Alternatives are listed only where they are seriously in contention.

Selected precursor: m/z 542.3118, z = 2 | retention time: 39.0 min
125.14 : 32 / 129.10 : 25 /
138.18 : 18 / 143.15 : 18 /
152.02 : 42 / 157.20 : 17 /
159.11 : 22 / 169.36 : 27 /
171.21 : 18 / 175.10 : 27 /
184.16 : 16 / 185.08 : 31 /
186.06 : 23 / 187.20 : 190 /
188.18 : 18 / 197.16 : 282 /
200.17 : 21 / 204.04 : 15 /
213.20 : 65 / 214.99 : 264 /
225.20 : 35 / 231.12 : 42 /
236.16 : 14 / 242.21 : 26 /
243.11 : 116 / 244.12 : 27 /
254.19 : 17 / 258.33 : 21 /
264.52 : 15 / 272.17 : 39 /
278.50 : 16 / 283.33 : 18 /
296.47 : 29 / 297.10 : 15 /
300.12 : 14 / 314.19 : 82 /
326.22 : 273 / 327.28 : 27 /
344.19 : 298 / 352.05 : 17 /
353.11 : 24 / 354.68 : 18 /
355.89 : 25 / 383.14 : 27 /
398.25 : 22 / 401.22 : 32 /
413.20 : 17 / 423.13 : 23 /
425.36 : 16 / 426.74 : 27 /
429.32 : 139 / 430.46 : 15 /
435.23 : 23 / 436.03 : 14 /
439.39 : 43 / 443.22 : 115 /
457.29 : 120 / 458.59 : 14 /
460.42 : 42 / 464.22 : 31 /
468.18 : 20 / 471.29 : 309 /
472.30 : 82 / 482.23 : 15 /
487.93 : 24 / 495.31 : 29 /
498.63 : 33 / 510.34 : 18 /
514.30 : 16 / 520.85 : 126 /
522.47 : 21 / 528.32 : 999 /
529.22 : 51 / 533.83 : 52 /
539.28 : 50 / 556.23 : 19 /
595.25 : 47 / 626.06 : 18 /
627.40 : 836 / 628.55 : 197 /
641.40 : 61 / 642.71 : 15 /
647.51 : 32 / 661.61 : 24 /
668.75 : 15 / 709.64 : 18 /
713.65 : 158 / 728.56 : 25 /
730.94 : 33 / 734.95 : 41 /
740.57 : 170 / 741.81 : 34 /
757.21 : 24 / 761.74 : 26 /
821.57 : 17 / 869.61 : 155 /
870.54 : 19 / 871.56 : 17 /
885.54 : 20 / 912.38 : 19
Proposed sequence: LTEIVGPAAGR
Confidence in the match: 0.99
Theoretical neutral mass: 1082.6084 Da
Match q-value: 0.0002
From protein: Argininosuccinate lyase (argH, A9W714)
Location: 93-103
Protein's organism: Methylorubrum extorquens
Measured neutral mass: 1082.609 Da
Order not shown by the fragments: L1-T2, P7-G10
Identified fragments: 175.10 = y1; 471.29 = y5; 528.32 = y6; 627.40 = y7; 314.19 = y7++; 740.57 = y8; 869.61 = y9; 435.23 = y9++; 344.19 = b3; 457.29 = b4; 197.16 = b2-H2O; 326.22 = b3-H2O; 187.20 = a2; 429.32 = a4; 472.30 = y5 isotope; 529.22 = y6 isotope; 628.55 = y7 isotope; 870.54 = y9 isotope

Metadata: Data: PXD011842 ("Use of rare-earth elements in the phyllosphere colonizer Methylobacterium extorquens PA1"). The biological source of the sample is Methylorubrum extorquens PA1. Conditions of this sample: strain: PA1; material: bacterial cells. Digestion was done with trypsin. The measurements used Orbitrap Fusion as the mass spectrometer and HCD for fragmentation. Fragment masses are of low resolution, good to about 0.5 m/z.